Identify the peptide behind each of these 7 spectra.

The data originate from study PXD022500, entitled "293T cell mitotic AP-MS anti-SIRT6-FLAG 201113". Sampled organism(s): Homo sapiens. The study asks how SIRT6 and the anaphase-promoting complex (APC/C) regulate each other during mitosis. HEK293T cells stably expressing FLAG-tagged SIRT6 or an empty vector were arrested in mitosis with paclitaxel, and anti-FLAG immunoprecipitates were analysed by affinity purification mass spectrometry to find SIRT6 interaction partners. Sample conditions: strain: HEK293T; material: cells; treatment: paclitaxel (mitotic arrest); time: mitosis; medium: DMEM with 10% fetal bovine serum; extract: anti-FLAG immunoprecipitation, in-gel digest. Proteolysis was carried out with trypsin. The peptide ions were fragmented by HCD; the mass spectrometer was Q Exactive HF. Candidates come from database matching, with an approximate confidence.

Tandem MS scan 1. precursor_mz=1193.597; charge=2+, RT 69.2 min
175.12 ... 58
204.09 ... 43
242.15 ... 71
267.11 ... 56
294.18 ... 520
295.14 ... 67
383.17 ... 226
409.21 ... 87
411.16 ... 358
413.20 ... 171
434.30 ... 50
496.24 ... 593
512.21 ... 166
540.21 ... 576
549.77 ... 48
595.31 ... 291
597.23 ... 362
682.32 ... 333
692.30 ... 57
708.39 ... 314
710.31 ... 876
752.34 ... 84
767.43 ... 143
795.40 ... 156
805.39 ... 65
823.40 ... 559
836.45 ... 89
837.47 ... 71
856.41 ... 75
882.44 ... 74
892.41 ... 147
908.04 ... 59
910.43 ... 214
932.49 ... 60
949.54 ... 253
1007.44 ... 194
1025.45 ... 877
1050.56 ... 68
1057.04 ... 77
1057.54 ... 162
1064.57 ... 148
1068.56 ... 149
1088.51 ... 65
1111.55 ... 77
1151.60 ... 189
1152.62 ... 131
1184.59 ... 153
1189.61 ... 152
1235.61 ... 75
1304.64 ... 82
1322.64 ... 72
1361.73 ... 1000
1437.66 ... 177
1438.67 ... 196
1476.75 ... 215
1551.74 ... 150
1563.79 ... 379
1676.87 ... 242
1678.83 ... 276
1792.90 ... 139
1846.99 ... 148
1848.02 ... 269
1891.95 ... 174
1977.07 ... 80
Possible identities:
1) ASDHEGLLSDPLSDLQLVSDFK - 99%
Matched intensity: 80%
Protein match: Rab11 family-interacting protein 1 (RAB11FIP1, Q6WKZ4)
Position in protein: 927-948
Peak annotations: {"242.15": "internal LQ", "267.11": "internal HE", "294.18": "y(2)", "383.17": "a(4)", "409.21": "y(3)", "411.16": "b(4)", "413.20": "internal LSDP", "496.24": "y(4)", "512.21": "a(5)", "540.21": "b(5)", "595.31": "y(5)", "597.23": "b(6)", "682.32": "a(7)", "692.30": "b(7)-H2O", "708.39": "y(6)", "710.31": "b(7)", "795.40": "a(8)", "805.39": "b(8)-H2O", "823.40": "b(8)", "836.45": "y(7)", "892.41": "b(9)-H2O", "910.43": "b(9)", "949.54": "y(8)", "1007.44": "b(10)-H2O", "1025.45": "b(10)", "1057.04": "y(19) 2+", "1057.54": "y(19) 2+ iso1", "1064.57": "y(9)", "1111.55": "b(21)-H2O 2+", "1151.60": "y(10)", "1184.59": "prec-H2O 2+", "1361.73": "y(12)", "1437.66": "b(14)", "1438.67": "b(14) iso1", "1476.75": "y(13)", "1563.79": "y(14)", "1676.87": "y(15)", "1846.99": "y(17)"}

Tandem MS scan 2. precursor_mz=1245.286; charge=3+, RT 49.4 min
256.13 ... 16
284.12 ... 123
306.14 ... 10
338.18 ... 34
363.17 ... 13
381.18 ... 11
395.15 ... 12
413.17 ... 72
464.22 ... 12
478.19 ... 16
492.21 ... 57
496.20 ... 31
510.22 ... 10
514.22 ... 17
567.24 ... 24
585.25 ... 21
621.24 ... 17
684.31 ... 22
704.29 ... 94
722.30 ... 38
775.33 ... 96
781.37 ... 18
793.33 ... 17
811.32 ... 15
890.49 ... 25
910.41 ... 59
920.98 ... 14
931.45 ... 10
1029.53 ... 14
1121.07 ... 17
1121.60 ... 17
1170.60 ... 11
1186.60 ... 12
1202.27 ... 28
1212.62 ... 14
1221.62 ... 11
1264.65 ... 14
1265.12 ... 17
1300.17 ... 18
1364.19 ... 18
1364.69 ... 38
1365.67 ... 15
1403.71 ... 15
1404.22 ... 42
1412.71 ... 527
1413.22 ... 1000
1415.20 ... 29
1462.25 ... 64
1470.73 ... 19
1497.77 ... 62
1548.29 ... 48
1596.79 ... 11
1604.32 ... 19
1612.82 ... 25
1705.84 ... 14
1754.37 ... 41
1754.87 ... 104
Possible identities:
1) EPPGEETAVPGAASAELASEAGVQQQPLELRPGEYR - 90%
Matched intensity: 82%
Protein match: Structure-specific endonuclease subunit MUS81 (MUS81, Q96NY9)
Position in protein: 233-268
Peak annotations: {"284.12": "internal PGE", "306.14": "b(3)-H2O", "338.18": "y(2)", "363.17": "b(4)-H2O", "381.18": "b(4)", "413.17": "internal PGEE", "492.21": "b(5)-H2O", "510.22": "b(5)", "514.22": "internal PGEET", "585.25": "internal PGEETA", "722.30": "b(7)-H2O", "793.33": "b(8)-H2O", "890.49": "y(7)", "910.41": "b(9)", "920.98": "y(16) 2+", "1202.27": "y(35) 3+", "1264.65": "y(23) 2+", "1300.17": "y(24) 2+", "1364.19": "y(26) 2+", "1364.69": "y(26) 2+ iso1", "1403.71": "y(27)-H2O 2+", "1404.22": "y(27)-NH3 2+", "1412.71": "y(27) 2+", "1413.22": "y(27) 2+ iso1", "1462.25": "y(28) 2+", "1497.77": "y(29) 2+", "1548.29": "y(30) 2+", "1604.32": "y(31)-NH3 2+", "1612.82": "y(31) 2+", "1705.84": "y(33) 2+", "1754.37": "y(34) 2+", "1754.87": "y(34) 2+ iso1"}

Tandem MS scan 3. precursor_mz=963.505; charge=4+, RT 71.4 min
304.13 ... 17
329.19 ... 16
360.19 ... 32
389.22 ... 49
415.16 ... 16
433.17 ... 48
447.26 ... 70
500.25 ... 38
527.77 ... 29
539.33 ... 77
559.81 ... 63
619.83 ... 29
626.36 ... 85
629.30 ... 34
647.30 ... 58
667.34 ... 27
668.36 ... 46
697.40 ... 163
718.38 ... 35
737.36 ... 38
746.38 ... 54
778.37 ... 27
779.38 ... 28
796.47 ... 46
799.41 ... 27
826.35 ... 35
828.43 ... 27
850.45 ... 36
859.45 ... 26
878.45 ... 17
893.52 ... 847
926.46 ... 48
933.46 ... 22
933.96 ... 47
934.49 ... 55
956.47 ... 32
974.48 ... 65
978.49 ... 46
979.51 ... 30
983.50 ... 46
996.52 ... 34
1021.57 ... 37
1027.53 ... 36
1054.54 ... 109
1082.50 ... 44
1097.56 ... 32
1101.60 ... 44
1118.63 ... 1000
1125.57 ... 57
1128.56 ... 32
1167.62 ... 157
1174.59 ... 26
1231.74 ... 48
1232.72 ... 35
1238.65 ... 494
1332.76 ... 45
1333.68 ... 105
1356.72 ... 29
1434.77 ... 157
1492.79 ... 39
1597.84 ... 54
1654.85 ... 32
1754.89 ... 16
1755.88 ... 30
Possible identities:
1) IFQLSEAHGALAPVYGTEVLDFC[Carbamidomethyl]TLPQPVASPIGPR - 99%
Matched intensity: 81%
Protein match: Helicase SRCAP (SRCAP, Q6ZRS2)
Position in protein: 1904-1939
Peak annotations: {"329.19": "y(3)", "360.19": "internal PVY", "389.22": "b(3)", "447.26": "y(9) 2+", "527.77": "b(10) 2+", "539.33": "y(5)", "559.81": "y(11) 2+", "619.83": "b(12) 2+", "626.36": "y(6)", "647.30": "internal PVYGTE", "668.36": "b(13) 2+", "697.40": "y(7)", "718.38": "b(6)", "796.47": "y(8)", "799.41": "b(15) 2+", "878.45": "b(17) 2+", "893.52": "y(9)", "926.46": "b(8)", "933.96": "b(18)-H2O 2+", "934.49": "y(17) 2+", "983.50": "b(9)", "1021.57": "y(10)", "1054.54": "b(10)", "1097.56": "b(21)-H2O 2+", "1101.60": "y(11)-NH3", "1118.63": "y(11)", "1167.62": "b(11)", "1238.65": "b(12)", "1332.76": "y(13)", "1333.68": "y(25)-H2O 2+", "1434.77": "b(14)", "1492.79": "y(14)", "1597.84": "b(15)", "1654.85": "b(16)", "1754.89": "y(16)", "1755.88": "b(17)"}

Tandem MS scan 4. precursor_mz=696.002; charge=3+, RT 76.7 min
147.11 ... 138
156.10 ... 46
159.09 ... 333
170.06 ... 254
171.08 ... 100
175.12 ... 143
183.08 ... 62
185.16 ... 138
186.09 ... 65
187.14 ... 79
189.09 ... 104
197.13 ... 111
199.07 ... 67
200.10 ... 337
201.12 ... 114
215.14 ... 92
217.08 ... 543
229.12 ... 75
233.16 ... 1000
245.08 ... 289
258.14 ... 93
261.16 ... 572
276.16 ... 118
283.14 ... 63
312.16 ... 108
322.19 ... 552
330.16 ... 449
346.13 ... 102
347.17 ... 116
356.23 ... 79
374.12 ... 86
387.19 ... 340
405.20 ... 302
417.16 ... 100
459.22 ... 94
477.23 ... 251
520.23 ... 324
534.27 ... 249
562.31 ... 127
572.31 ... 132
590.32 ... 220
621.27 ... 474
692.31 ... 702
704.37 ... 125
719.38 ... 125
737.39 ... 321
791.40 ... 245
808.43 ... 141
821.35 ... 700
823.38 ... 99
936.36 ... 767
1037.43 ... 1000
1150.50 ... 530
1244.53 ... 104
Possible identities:
1) FLTDLFAQLTDEATDEEK - 99%
Matched intensity: 74%
Protein match: Serine/threonine-protein phosphatase 4 regulatory subunit 3A (PPP4R3A, Q6IN85)
Position in protein: 310-327
Peak annotations: {"147.11": "y(1)", "187.14": "internal LT-CO", "189.09": "internal TD-CO", "197.13": "internal LT-H2O", "199.07": "internal TD-H2O", "200.10": "internal AQ", "201.12": "internal DL-CO", "215.14": "internal LT", "217.08": "internal TD", "229.12": "internal DL", "233.16": "a(2)", "245.08": "internal DE", "258.14": "y(2)-H2O", "261.16": "b(2)", "276.16": "y(2)", "312.16": "internal LTD-H2O", "330.16": "internal LTD", "346.13": "internal TDE", "347.17": "internal FAQ", "387.19": "y(3)-H2O", "405.20": "y(3)", "417.16": "internal TDEA", "459.22": "b(4)-H2O", "477.23": "b(4)", "520.23": "y(4)", "572.31": "b(5)-H2O", "590.32": "b(5)", "621.27": "y(5)", "692.31": "y(6)", "719.38": "b(6)-H2O", "737.39": "b(6)", "808.43": "b(7)", "821.35": "y(7)", "1037.43": "y(9)", "1150.50": "y(10)"}

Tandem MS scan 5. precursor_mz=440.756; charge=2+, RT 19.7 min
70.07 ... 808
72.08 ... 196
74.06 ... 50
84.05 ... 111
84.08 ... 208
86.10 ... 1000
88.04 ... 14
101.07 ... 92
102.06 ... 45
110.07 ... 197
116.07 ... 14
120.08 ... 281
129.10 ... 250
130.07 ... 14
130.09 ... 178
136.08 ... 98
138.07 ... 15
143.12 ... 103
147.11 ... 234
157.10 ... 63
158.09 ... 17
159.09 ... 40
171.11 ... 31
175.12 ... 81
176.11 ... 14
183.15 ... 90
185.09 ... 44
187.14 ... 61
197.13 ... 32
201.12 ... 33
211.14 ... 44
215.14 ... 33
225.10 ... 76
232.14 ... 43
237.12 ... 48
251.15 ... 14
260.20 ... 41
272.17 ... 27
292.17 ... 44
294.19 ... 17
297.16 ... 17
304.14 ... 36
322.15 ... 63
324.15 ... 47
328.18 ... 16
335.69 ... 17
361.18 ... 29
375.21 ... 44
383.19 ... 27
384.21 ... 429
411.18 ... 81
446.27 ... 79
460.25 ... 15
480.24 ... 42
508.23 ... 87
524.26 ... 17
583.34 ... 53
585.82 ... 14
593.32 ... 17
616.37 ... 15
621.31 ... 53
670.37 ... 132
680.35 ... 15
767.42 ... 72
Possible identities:
1) LPSHWLK - 99%
Matched intensity: 73%
Protein match: Protein polybromo-1 (PBRM1, Q86U86)
Position in protein: 1648-1654
Peak annotations: {"70.07": "imm. P", "84.08": "imm. K-NH3", "86.10": "imm. L/I", "110.07": "imm. H", "129.10": "y(1)-H2O", "130.09": "y(1)-NH3", "147.11": "y(1)", "157.10": "internal PS-CO", "159.09": "imm. W", "183.15": "a(2)", "185.09": "internal PS", "211.14": "b(2)", "225.10": "internal SH", "260.20": "y(2)", "292.17": "y(4) 2+", "304.14": "internal PSH-H2O", "322.15": "internal PSH", "324.15": "internal HW", "335.69": "y(5) 2+", "375.21": "y(6)-H2O 2+", "384.21": "y(6) 2+", "411.18": "internal SHW", "446.27": "y(3)", "508.23": "internal PSHW", "524.26": "internal SHWL", "583.34": "y(4)", "593.32": "a(5)", "621.31": "b(5)", "670.37": "y(5)", "767.42": "y(6)"}

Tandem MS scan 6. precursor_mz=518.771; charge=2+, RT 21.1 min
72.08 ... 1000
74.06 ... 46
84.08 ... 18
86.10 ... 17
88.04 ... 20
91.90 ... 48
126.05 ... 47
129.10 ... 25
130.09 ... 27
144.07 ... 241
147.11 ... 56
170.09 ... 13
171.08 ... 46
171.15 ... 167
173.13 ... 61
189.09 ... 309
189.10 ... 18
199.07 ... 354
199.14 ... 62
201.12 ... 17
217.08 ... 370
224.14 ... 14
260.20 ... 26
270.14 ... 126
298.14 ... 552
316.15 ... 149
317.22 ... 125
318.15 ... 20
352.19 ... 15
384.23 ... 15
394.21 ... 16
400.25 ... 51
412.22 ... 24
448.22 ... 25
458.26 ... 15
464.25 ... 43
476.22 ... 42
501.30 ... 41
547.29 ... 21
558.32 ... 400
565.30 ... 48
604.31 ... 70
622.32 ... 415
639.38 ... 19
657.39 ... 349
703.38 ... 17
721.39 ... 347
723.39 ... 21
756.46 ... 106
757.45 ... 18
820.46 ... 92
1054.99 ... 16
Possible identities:
1) DTVVGTM[Oxidation]GLK - 99%
Matched intensity: 88%
Protein match: NAD-dependent protein deacylase sirtuin-6 (SIRT6, Q8N6T7)
Position in protein: 151-160
Peak annotations: {"72.08": "imm. V", "74.06": "imm. T", "84.08": "imm. K-NH3", "86.10": "imm. L/I", "88.04": "a(1)", "129.10": "y(1)-H2O", "130.09": "y(1)-NH3", "147.11": "y(1)", "171.15": "internal VV-CO", "173.13": "internal TV-CO", "189.09": "a(2)", "199.07": "b(2)-H2O", "199.14": "internal VV", "201.12": "internal TV", "217.08": "b(2)", "260.20": "y(2)", "298.14": "b(3)-H2O", "316.15": "b(3)", "317.22": "y(3)", "318.15": "internal M[Oxidation]GL", "352.19": "y(7)-H2O 2+", "400.25": "y(4)-CH4SO", "464.25": "y(4)", "501.30": "y(5)-CH4SO", "547.29": "y(5)-H2O", "558.32": "y(6)-CH4SO", "565.30": "y(5)", "604.31": "y(6)-H2O", "622.32": "y(6)", "657.39": "y(7)-CH4SO", "703.38": "y(7)-H2O", "721.39": "y(7)", "756.46": "y(8)-CH4SO", "820.46": "y(8)"}

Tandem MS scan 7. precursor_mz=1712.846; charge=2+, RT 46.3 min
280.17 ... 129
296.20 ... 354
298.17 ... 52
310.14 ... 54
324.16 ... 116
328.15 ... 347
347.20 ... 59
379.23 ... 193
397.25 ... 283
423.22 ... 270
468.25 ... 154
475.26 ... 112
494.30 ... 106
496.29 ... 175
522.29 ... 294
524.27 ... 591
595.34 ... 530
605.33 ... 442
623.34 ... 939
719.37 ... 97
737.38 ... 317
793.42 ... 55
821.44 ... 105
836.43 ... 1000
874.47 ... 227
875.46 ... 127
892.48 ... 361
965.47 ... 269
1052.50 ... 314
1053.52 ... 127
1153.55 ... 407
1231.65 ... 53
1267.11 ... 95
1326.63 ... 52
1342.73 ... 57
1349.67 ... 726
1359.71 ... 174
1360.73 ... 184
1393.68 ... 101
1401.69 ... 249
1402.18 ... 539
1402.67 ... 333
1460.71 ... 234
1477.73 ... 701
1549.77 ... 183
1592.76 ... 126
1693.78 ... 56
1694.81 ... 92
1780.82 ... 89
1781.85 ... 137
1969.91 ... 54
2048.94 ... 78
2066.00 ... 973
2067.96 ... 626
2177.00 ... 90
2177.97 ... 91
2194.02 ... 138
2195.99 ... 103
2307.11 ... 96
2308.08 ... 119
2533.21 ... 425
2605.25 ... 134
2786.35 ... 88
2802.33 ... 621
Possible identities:
1) TPEPVVPTAPELQPSTSTDQPVTSEPTYQATR - 99%
Matched intensity: 74%
Protein match: Mediator of DNA damage checkpoint protein 1 (MDC1, Q14676)
Position in protein: 1239-1270
Peak annotations: {"280.17": "internal VPT-H2O", "296.20": "internal PVV", "298.17": "internal VPT", "310.14": "b(3)-H2O", "324.16": "internal PEP", "328.15": "b(3)", "347.20": "y(3)", "397.25": "internal VVPT", "423.22": "internal PEPV", "468.25": "internal PELQ", "475.26": "y(4)", "494.30": "internal PVVPT", "522.29": "internal PEPVV", "524.27": "b(5)", "595.34": "a(6)", "605.33": "b(6)-H2O", "623.34": "b(6)", "821.44": "b(8)", "836.43": "y(7)", "874.47": "b(9)-H2O", "892.48": "b(9)", "965.47": "y(8)", "1052.50": "y(9)", "1153.55": "y(10)", "1231.65": "b(12)", "1267.11": "y(23) 2+", "1349.67": "y(12)", "1359.71": "b(13)", "1360.73": "b(13) iso1", "1401.69": "y(26) 2+", "1402.18": "y(26) 2+ iso1", "1460.71": "y(13)-NH3", "1477.73": "y(13)", "1592.76": "y(14)", "1693.78": "y(15)", "1780.82": "y(16)", "2048.94": "y(19)-NH3", "2177.00": "y(20)-NH3", "2194.02": "y(20)", "2307.11": "y(21)", "2533.21": "y(23)", "2802.33": "y(26)"}